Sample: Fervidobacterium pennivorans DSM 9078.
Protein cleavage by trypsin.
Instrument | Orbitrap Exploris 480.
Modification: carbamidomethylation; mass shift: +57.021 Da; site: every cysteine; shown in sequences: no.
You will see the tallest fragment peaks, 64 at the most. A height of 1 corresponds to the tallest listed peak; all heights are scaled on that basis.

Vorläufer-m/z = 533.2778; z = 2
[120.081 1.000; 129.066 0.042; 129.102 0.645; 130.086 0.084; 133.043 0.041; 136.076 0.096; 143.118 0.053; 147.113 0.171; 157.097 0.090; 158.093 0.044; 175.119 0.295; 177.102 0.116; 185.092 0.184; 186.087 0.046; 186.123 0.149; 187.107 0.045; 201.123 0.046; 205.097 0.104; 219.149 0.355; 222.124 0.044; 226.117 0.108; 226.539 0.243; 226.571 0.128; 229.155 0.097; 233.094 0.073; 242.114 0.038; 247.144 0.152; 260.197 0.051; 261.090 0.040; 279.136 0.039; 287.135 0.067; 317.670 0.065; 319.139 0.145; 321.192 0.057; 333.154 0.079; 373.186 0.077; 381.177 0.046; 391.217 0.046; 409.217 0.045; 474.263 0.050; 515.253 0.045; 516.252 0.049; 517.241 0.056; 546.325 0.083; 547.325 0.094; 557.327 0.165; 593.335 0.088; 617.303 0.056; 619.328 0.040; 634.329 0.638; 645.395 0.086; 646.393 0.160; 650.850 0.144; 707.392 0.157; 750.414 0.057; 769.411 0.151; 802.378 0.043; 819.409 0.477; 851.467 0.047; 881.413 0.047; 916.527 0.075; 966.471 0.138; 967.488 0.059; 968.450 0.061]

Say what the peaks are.
120.081 (imm(F)), 158.093 (y1-NH3), 175.119 (y1), 177.102 (internal FG-CO), 186.087 (internal GQ), 205.097 (internal FG), 219.149 (a2), 226.117 (internal QP), 247.144 (b2), 317.670 (y5²⁺), 333.154 (internal FGQ), 373.186 (y6-NH3²⁺), 409.217 (y3), 617.303 (y5-NH3), 634.329 (y5), 802.378 (y7-NH3), 819.409 (y7), 966.471 (y8)

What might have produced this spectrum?
VFGQPQFSR 99%

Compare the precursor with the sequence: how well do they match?
Against the calculated m/z of 533.2774, the error is +0.7 ppm.

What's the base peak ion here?
m/z 120.081, ion imm(F), the immonium ion of phenylalanine.

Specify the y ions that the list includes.
y1, y3, y5, y7 and y8.